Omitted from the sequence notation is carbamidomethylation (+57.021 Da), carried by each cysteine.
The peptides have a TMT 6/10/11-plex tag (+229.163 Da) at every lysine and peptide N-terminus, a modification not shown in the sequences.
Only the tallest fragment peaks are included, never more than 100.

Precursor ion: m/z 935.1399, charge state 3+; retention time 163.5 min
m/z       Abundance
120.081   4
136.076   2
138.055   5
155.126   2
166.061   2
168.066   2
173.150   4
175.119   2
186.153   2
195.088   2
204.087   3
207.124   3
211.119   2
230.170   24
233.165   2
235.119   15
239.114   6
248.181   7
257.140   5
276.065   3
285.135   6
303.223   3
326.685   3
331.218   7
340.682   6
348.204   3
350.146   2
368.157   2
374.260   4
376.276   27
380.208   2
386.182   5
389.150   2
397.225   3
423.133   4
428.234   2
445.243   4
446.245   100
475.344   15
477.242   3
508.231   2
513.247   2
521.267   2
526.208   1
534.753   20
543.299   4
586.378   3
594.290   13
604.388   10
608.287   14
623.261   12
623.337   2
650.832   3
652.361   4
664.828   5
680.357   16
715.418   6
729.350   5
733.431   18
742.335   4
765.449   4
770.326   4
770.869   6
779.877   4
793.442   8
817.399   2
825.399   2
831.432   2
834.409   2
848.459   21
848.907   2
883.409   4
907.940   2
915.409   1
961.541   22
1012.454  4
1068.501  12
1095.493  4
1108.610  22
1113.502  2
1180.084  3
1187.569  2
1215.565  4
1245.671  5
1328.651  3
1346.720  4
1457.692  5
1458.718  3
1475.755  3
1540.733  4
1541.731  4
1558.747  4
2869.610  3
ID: TDPHLCDFLETHFLDEEVK
Confidence: very strong, 99%
PTMs: only the fixed ones; Molecular formula: C120[13C]8H193N27[15N]2O39S; Calculated mass: 2802.3940 Da; Error: +1.4 ppm; Explained intensity: 83%; Source protein: Ferritin light chain (FTL, P02792); Position in protein: 122-140; Measured neutral mass: 2802.398 Da; Order not shown by the fragments: none
Identified fragments: 120.08 is imm. F; 207.12 is internal PH-CO; 211.12 is internal TH-CO; 230.17 is cleaved tag; 235.12 is internal PH; 239.11 is internal TH; 257.14 is internal HF-CO; 276.07 is internal CD; 285.14 is internal HF; 303.22 is a1; 331.22 is b1; 340.68 is b4++; 348.20 is internal PHL; 350.15 is internal DPH; 368.16 is internal ETH; 376.28 is y1; 386.18 is internal THF; 389.15 is internal LCD; 397.23 is b5++; 423.13 is internal CDF; 428.23 is b2-H2O; 446.25 is b2; 475.34 is y2; 477.24 is b6++; 508.23 is internal PHLC; 513.25 is internal HFLD; 526.21 is internal HLCD; 534.75 is b7++; 543.30 is b3; 586.38 is y3-H2O; 604.39 is y3; 608.29 is b8++; 623.26 is internal PHLCD; 623.34 is y8++; 652.36 is a4; 664.83 is b9++; 680.36 is b4; 715.42 is y4-H2O; 729.35 is b10++; 733.43 is y4; 765.45 is a5; 770.33 is internal PHLCDF; 770.87 is b11-H2O++; 779.88 is b11++; 793.44 is b5; 831.43 is y5-NH3; 848.46 is y5; 961.54 is y6; 1068.50 is b7; 1108.61 is y7; 1187.57 is a8; 1215.57 is b8; 1245.67 is y8; 1328.65 is b9; 1346.72 is y9; 1457.69 is b10; 1475.76 is y10; 1540.73 is b11-H2O; 1541.73 is b11-H2O 13C; 1558.75 is b11

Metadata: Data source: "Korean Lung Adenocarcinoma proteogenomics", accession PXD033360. Source species: Homo sapiens. The digest was prepared with trypsin. Data were collected with HCD fragmentation on Q Exactive.